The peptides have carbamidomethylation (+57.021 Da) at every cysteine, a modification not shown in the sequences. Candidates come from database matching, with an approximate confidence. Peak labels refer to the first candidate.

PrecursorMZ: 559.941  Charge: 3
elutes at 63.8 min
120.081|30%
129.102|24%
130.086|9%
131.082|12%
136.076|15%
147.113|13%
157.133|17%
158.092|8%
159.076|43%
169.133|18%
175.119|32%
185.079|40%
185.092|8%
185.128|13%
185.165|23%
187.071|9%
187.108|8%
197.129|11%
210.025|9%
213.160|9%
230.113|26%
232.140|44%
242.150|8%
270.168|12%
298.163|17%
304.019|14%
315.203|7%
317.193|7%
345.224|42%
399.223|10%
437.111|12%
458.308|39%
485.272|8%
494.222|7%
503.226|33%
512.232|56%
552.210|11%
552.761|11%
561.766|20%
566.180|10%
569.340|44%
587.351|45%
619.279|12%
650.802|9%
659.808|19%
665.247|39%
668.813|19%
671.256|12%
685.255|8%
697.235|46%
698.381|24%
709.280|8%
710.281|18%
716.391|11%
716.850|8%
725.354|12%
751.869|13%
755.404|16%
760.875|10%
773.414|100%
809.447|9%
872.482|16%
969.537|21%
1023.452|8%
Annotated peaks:
y1 +R	175.119
y2 +G	232.140
y3 +L	345.224
y4 +L	458.308
y5 +E	587.351
y6 +E	716.391
y7 +G	773.414
y8 +V	872.482
y9 +P	969.537
y9²⁺	485.272
b2 +TG	159.076
b3 +A	230.113
y1-NH3	158.092
y5-H2O	569.340
y6-H2O	698.381
y7-H2O	755.404
a2	131.082
int. AI-CO	157.133
int. VP-CO	169.133
int. AI	185.128
int. IV-CO	185.165
int. GE	187.071
int. VP	197.129
int. IV	213.160
int. GAI	242.150
int. PVGEE	512.232
First choice: TGAIVDVPVGEELLGR plus an iron(III) ion in place of three protons (+52.911 Da), site not determined (prob. 90%)
From protein: ATP synthase F(1) complex subunit alpha, mitochondrial (ATP5F1A, P25705)
Residues: 134-149
Organism: Homo sapiens

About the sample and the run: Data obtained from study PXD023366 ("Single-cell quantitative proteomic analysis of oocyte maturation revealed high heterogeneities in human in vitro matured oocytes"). Source organism: Homo sapiens. Conditions of this sample: material: oocyte (single cell); time: germinal vesicle stage; treatment: none (immature). Digestion: trypsin. Fragmentation: HCD; instrument: Q Exactive HF.